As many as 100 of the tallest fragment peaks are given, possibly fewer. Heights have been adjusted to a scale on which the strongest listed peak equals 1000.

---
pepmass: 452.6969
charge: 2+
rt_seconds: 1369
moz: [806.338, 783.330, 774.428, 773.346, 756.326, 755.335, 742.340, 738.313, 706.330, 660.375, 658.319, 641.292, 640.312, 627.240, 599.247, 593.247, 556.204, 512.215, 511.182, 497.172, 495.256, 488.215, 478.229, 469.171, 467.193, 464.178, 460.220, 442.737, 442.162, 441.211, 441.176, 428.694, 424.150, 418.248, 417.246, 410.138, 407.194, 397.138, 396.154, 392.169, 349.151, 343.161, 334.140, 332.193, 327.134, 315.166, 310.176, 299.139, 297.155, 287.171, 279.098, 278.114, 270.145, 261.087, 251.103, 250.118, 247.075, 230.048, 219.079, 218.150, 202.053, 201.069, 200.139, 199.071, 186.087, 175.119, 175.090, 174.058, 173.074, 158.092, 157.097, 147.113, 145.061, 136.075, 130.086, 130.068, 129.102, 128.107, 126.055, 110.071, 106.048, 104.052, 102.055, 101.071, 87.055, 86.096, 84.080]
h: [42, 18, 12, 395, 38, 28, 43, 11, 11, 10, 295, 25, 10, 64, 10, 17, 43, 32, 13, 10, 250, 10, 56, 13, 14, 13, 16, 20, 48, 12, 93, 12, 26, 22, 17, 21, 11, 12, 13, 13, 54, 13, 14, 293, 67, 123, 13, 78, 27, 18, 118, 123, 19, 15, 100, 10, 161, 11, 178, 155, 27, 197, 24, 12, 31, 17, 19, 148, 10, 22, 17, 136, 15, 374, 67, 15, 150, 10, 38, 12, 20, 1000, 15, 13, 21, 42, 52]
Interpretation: MDYYNAK (prob. 0.99)
Mods: none
Mass error: -0.4 ppm
Intensity explained: 79%
Cleavages seen: 6 of 6
Precursor neutral mass: 903.379 Da
Order not shown by the fragments: none
Peaks accounted for: {"84.080": "imm K-NH3", "87.055": "imm N", "104.052": "imm M", "129.102": "y1-H2O", "130.086": "y1-NH3", "136.075": "imm Y", "147.113": "y1", "158.092": "internal-NA-CO", "186.087": "internal-NA", "200.139": "y2-H2O", "218.150": "y2", "219.079": "a2", "247.075": "b2", "250.118": "internal-YN-CO", "251.103": "internal-DY-CO", "278.114": "internal-YN", "279.098": "internal-DY", "299.139": "internal-YY-CO", "315.166": "y3-NH3", "327.134": "internal-YY", "332.193": "y3", "349.151": "internal-YNA", "410.138": "b3", "441.176": "internal-YYN", "442.162": "internal-DYY", "478.229": "y4-NH3", "495.256": "y4", "512.215": "internal-YYNA", "556.204": "internal-DYYN", "641.292": "y5-NH3", "658.319": "y5", "755.335": "y6-H2O", "756.326": "y6-NH3", "773.346": "y6"}

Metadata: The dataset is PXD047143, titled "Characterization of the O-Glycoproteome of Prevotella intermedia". Organism of origin: Prevotella intermedia ATCC 25611 = DSM 20706. Experimental condition: strain: ATCC 25611. The protein sample was treated with trypsin for digestion. The peptides were measured on Orbitrap Fusion Lumos.